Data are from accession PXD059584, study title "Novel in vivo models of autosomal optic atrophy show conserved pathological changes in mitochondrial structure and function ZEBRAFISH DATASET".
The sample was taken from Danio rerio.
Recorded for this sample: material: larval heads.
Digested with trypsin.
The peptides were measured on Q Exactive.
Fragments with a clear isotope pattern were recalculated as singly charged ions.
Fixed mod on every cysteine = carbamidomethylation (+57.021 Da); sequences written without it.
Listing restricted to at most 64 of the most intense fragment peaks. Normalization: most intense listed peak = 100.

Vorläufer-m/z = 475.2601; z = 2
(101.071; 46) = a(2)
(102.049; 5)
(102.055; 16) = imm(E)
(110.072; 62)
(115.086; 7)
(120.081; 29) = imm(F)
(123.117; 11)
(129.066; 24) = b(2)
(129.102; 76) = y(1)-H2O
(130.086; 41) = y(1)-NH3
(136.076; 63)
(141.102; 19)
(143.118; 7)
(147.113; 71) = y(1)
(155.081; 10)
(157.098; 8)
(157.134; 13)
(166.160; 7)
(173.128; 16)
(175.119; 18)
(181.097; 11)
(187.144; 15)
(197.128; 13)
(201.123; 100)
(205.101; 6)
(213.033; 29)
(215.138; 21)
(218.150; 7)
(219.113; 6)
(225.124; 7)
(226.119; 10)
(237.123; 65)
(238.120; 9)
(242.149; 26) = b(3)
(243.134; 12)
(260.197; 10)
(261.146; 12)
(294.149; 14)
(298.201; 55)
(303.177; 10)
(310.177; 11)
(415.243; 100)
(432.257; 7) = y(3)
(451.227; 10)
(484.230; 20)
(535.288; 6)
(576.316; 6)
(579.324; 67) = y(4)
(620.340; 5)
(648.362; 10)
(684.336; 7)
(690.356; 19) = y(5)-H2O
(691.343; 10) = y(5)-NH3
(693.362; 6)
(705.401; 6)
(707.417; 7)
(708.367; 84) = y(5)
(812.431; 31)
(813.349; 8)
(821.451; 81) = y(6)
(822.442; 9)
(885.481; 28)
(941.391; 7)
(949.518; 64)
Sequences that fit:
1. GALEFREK	98%
Calculated monoisotopic mass: 948.5029 Da
Mass error: +2.9 ppm
Cleavages seen: 5 of 7
From protein: Apolipoprotein A-Ib (apoa1b, A0A0R4IKF0)
Location: 215-222
Order not fixed by the main ion series: G1-A2, R6-E7